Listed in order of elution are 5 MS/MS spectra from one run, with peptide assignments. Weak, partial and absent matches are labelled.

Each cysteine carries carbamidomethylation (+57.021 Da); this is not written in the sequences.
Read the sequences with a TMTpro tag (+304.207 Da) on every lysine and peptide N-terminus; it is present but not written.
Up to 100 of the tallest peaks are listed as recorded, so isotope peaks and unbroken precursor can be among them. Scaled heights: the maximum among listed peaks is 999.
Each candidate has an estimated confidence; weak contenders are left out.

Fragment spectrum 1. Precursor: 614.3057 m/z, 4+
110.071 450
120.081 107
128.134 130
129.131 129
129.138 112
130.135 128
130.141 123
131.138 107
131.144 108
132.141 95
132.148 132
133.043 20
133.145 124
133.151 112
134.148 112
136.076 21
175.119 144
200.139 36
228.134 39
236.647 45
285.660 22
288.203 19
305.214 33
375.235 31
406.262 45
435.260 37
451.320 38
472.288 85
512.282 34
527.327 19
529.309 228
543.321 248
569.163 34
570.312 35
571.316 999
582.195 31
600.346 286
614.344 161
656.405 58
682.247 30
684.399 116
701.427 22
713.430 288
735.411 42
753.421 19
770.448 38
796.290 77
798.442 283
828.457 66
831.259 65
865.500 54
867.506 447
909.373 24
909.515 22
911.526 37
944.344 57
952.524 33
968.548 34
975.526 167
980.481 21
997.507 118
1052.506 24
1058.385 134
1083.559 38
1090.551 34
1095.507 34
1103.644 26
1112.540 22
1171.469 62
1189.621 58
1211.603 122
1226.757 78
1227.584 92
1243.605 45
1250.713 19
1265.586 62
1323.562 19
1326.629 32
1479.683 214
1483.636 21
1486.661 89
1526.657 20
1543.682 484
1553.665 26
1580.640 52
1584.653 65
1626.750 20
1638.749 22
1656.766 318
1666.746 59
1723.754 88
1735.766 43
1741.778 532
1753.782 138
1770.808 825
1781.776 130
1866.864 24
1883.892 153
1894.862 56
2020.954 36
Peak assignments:
175.12 y1 +R
288.20 y2 +I
375.24 y3 +S
472.29 y4 +P
236.65 y4 2+
529.31 y5 +G
600.35 y6 +A
713.43 y7 +I
828.46 y8 +D
975.53 y9 +F
1112.54 y10 +D[Cation:Na]
1211.60 y11 +V
1326.63 y12 +D
1486.66 y13 +C
1543.68 y14 +G
1656.77 y15 +L
1770.81 y16 +N
1883.89 y17 +I
2020.95 y18 +H
571.32 b2 +EH
684.40 b3 +I
798.44 b4 +N
911.53 b5 +L
968.55 b6 +G
1243.61 b8 +CD
1479.68 b10 +VD[Cation:Na]
1626.75 b11 +F
1741.78 b12 +D
228.13 y4-NH3 2+
512.28 y5-NH3
1095.51 y10-NH3
1526.66 y14-NH3
1638.75 y15-H2O
1753.78 y16-NH3
1866.86 y17-NH3
1723.75 b12-H2O
406.26 a1
543.32 a2
656.41 a3
770.45 a4
110.07 H immonium
120.08 F immonium
133.04 C(cam) immonium
305.21 cleaved tag
128.13 reporter ion
129.13 reporter ion
129.14 reporter ion
130.14 reporter ion
130.14 reporter ion
131.14 reporter ion
131.14 reporter ion
132.14 reporter ion
132.15 reporter ion
133.15 reporter ion
133.15 reporter ion
134.15 reporter ion
Suggested sequence: EHINLGCDVDFDIAGPSIR, carrying a sodium ion in place of a proton (+21.982 Da) at an undetermined site
Match confidence: 90%
Observed mass: 2453.194 Da

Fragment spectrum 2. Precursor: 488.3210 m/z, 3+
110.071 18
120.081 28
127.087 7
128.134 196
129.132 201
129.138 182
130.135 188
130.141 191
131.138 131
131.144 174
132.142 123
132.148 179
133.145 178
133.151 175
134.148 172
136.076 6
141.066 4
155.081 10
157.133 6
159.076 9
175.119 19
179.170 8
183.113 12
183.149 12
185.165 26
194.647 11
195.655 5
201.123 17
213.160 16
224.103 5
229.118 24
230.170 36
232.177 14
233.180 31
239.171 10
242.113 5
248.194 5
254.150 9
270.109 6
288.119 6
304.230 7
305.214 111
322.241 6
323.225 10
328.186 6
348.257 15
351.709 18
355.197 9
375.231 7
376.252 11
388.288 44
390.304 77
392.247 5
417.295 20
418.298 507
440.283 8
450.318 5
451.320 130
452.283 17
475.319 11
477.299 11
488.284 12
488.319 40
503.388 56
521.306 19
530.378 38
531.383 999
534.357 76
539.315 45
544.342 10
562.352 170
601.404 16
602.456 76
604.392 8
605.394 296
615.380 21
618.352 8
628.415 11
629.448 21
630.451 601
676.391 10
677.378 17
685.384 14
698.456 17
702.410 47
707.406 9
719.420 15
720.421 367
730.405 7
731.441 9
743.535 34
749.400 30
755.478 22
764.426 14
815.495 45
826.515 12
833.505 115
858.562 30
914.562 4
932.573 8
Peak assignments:
451.32 y1 +K
534.36 y2 +T[Dehydrated]
605.39 y3 +A
720.42 y4 +D
833.51 y5 +L
932.57 y6 +V
418.30 b1 +L
531.38 b2 +L
630.45 b3 +V
743.54 b4 +L
858.56 b5 +D
702.41 y4-H2O
351.71 y4-H2O 2+
815.50 y5-H2O
914.56 y6-H2O
390.30 a1
503.39 a2
602.46 a3
488.32 precursor 3+
127.09 int(AT[Dehydrated]-CO)
155.08 int(AT[Dehydrated])
185.17 int(LV-CO)
201.12 int(LD-CO)
213.16 int(LV)
229.12 int(LD)
270.11 int(DAT[Dehydrated])
328.19 int(VLD)
305.21 cleaved tag
128.13 reporter ion
129.13 reporter ion
129.14 reporter ion
130.14 reporter ion
130.14 reporter ion
131.14 reporter ion
131.14 reporter ion
132.14 reporter ion
132.15 reporter ion
133.15 reporter ion
133.15 reporter ion
134.15 reporter ion
Suggested sequence: LLVLDAT[Dehydrated]K
Match confidence: 90%
Calculated mass: 1461.9416 Da; Cleavages seen: 7 of 7; Observed mass: 1461.941 Da

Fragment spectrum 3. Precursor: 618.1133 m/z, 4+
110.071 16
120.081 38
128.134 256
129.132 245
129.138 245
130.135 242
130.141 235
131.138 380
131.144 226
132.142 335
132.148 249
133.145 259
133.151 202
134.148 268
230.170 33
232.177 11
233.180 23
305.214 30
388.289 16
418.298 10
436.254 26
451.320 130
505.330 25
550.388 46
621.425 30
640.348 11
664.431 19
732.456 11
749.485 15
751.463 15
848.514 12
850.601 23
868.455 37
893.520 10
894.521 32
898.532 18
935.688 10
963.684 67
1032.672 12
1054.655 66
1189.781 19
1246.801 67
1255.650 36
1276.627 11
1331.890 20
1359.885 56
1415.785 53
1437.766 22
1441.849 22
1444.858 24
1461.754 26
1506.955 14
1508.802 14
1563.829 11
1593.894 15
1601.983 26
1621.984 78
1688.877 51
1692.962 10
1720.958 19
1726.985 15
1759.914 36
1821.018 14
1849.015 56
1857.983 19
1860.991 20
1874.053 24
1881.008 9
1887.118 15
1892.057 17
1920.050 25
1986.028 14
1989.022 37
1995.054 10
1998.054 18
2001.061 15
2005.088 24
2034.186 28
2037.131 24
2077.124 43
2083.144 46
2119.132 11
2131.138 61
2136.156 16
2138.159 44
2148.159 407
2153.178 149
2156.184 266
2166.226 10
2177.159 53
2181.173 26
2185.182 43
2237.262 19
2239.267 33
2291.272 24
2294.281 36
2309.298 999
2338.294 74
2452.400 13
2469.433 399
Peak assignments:
451.32 y1 +K
550.39 y2 +V
621.43 y3 +A
749.49 y4 +Q
1032.67 y7 +AIV
1601.98 y9 +KD[Cation:Na]
1887.12 y12 +GID
2034.19 y13 +F
436.25 b1 +M
640.35 b3 +FG
868.46 b5 +ID
1437.77 b7 +KD[Cation:Na]
1508.80 b8 +A
1720.96 b10 +IV
1849.02 b11 +Q
1920.05 b12 +A
732.46 y4-NH3
1692.96 a10
1821.02 a11
1892.06 a12
2469.43 precursor
120.08 F immonium
305.21 cleaved tag
128.13 reporter ion
129.13 reporter ion
129.14 reporter ion
130.14 reporter ion
130.14 reporter ion
131.14 reporter ion
131.14 reporter ion
132.14 reporter ion
132.15 reporter ion
133.15 reporter ion
133.15 reporter ion
134.15 reporter ion
Suggested sequence: MFGIDKDAIVQAVK + a sodium ion in place of a proton (+21.982 Da) (site open)
Match confidence: 40%
Observed mass: 2468.424 Da

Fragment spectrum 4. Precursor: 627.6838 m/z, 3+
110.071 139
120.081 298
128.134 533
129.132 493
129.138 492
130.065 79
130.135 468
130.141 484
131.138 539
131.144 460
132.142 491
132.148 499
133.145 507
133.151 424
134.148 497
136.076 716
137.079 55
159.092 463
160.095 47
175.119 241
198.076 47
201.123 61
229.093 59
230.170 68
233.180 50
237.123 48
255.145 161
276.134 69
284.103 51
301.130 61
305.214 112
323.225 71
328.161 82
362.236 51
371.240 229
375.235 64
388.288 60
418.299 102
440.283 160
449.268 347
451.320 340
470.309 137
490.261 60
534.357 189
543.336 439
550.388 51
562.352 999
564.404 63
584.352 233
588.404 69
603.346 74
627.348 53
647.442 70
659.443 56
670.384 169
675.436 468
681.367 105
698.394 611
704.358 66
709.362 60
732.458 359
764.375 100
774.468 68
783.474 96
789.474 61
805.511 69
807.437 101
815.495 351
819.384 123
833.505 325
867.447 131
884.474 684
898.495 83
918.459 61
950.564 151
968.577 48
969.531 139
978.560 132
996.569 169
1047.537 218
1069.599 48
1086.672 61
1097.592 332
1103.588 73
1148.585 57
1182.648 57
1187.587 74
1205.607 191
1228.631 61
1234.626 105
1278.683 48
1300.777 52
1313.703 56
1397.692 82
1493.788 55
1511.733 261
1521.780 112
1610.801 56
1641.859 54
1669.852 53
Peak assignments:
175.12 y1 +R
371.24 y3 +VP
470.31 y4 +V
584.35 y5 +N
698.39 y6 +N
884.47 y7 +W
1047.54 y8 +Y
1148.59 y9 +T
1205.61 y10 +G
362.24 b1 +G
449.27 b2 +S
562.35 b3 +L
675.44 b4 +I
732.46 b5 +G
833.51 b6 +T
996.57 b7 +Y
1182.65 b8 +W
255.15 y2-NH3
681.37 y6-NH3
867.45 y7-NH3
1187.59 y10-H2O
815.50 b6-H2O
978.56 b7-H2O
1278.68 b9-H2O
534.36 a3
647.44 a4
805.51 a6
968.58 a7
627.35 precursor 3+
201.12 int(SL)
229.09 int(NN)
301.13 int(WN)
328.16 int(NNV)
136.08 Y immonium
159.09 W immonium
305.21 cleaved tag
128.13 reporter ion
129.13 reporter ion
129.14 reporter ion
130.14 reporter ion
130.14 reporter ion
131.14 reporter ion
131.14 reporter ion
132.14 reporter ion
132.15 reporter ion
133.15 reporter ion
133.15 reporter ion
134.15 reporter ion
137.08 Y immonium M+1
160.10 W immonium M+1
Suggested sequence: GSLIGTYWNNVVPR picked at isotope +1
Match confidence: 99%
Calculated mass: 1879.0277 Da; Cleavages seen: 12 of 13; Observed mass: 1880.030 Da (M+1 peak)

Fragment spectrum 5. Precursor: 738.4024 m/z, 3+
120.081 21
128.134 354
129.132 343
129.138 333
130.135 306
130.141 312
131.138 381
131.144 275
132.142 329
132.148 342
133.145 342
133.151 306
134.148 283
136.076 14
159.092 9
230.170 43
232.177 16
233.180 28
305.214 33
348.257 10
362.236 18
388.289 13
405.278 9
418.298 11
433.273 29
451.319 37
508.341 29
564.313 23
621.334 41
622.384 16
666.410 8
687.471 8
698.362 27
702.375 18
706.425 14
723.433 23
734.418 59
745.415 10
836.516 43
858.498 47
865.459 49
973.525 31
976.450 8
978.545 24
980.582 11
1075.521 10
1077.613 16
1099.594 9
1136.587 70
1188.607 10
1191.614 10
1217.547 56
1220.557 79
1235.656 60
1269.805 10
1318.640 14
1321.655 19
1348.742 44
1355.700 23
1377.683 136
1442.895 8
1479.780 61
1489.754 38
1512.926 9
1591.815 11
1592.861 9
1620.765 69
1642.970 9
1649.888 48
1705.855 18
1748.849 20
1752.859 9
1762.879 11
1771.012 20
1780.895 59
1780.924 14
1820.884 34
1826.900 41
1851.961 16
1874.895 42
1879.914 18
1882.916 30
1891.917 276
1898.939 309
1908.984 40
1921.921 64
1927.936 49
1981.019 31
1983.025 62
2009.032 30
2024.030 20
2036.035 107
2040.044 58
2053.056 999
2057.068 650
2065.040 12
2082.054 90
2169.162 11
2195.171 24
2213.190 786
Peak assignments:
451.32 y1 +K
508.34 y2 +G
622.38 y3 +N
723.43 y4 +T
836.52 y5 +I
973.53 y6 +D[Cation:Na]
1136.59 y7 +Y
1235.66 y8 +V
1348.74 y9 +L
1479.78 y10 +M
1592.86 y11 +I
1649.89 y12 +G
1780.92 y13 +M
1851.96 y14 +A
362.24 b1 +G
433.27 b2 +A
564.31 b3 +M
621.33 b4 +G
734.42 b5 +I
865.46 b6 +M
978.55 b7 +L
1077.61 b8 +V
1377.68 b10 +YD[Cation:Na]
1591.82 b12 +IT
1705.86 b13 +N
1762.88 b14 +G
405.28 a2
706.43 a5
2213.19 precursor
136.08 Y immonium
305.21 cleaved tag
128.13 reporter ion
129.13 reporter ion
129.14 reporter ion
130.14 reporter ion
130.14 reporter ion
131.14 reporter ion
131.14 reporter ion
132.14 reporter ion
132.15 reporter ion
133.15 reporter ion
133.15 reporter ion
134.15 reporter ion
Suggested sequence: GAMGIMLVYDITNGK with a sodium ion in place of a proton (+21.982 Da) (unlocalised)
Match confidence: 90%
Observed mass: 2212.185 Da

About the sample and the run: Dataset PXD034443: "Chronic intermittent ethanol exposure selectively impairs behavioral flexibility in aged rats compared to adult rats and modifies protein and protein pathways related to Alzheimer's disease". Taxonomy: Rattus norvegicus. Sample conditions: material: hippocampus; time: aged (70 weeks old at start); tmt mix: ethanol gavage and water gavage rats; fraction: 18. Cleavage enzyme: trypsin. Measurements were performed with Q Exactive HF as the instrument.